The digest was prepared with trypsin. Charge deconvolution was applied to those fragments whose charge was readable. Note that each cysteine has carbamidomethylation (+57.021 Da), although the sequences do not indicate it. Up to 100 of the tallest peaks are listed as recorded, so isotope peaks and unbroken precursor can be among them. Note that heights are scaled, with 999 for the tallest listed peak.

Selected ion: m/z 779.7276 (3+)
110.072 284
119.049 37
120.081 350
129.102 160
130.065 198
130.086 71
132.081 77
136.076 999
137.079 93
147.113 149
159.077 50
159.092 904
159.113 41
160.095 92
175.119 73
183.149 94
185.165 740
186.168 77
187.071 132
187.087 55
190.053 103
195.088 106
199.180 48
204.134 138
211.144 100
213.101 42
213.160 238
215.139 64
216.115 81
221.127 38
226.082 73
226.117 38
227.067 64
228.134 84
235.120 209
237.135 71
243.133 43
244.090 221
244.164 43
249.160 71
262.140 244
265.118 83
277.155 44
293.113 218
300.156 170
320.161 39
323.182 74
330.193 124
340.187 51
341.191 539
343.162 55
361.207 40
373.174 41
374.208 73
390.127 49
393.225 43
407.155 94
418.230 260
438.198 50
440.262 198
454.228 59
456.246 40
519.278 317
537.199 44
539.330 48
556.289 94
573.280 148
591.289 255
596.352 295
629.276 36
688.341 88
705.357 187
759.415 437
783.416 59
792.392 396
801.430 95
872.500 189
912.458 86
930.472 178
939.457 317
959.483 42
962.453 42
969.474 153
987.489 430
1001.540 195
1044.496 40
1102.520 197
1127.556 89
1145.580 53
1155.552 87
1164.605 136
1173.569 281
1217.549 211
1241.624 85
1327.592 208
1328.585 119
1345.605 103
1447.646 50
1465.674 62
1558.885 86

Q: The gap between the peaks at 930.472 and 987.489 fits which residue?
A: The separation is 57.017, consistent with glycine (G) at residue mass 57.021.

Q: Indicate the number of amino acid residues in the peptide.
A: Residue count: 20.

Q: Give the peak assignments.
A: y1 (147.11) | y2 (204.13) | y3 (341.19) | y4 (440.26) | y5 (539.33) | y6 (596.35) | y7 (759.42) | y8 (872.50) | y9 (1001.54) | y10 (1164.61) | b2 (235.12) | b5 (591.29) | b6 (688.34) | b7 (801.43) | b8 (930.47) | b9 (987.49) | b10 (1173.57) | b12 (1465.67) | y1-H2O (129.10) | y1-NH3 (130.09) | y3-H2O (323.18) | b3-H2O (330.19) | b5-H2O (573.28) | b7-H2O (783.42) | b8-H2O (912.46) | b9-H2O (969.47) | b10-H2O (1155.55) | a10 (1145.58) | internal EG-CO (159.08) | internal PL-CO (183.15) | internal EG (187.07) | internal HG (195.09) | internal PL (211.14) | internal LE-CO (215.14) | internal LN (228.13) | internal VH (237.14) | internal LE (243.13) | internal IY-CO (249.16) | internal YE-CO (265.12) | internal IY (277.16) | internal YE (293.11) | internal LEG (300.16) | internal YGV (320.16) | internal EPL (340.19) | internal GVVH (393.23) | internal PLNE (454.23) | imm. H (110.07) | imm. Y (136.08) | imm. W (159.09) | imm. Y M+1 (137.08) | imm. W M+1 (160.10)

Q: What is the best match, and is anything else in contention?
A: HPLNEPLEGWYEIYGVVHGK (0.99)

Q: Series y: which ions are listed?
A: y1, y2, y3, y4, y5, y6, y7, y8, y9 and y10.

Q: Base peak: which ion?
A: That peak, m/z 136.076, is imm. Y: the immonium ion of tyrosine.

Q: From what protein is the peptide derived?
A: Uncharacterized protein LOC126912033 (LOC126912033, A0A9R0F2G5, Spodoptera frugiperda), residues 65 to 84 (other genes whose proteins hold it: 1).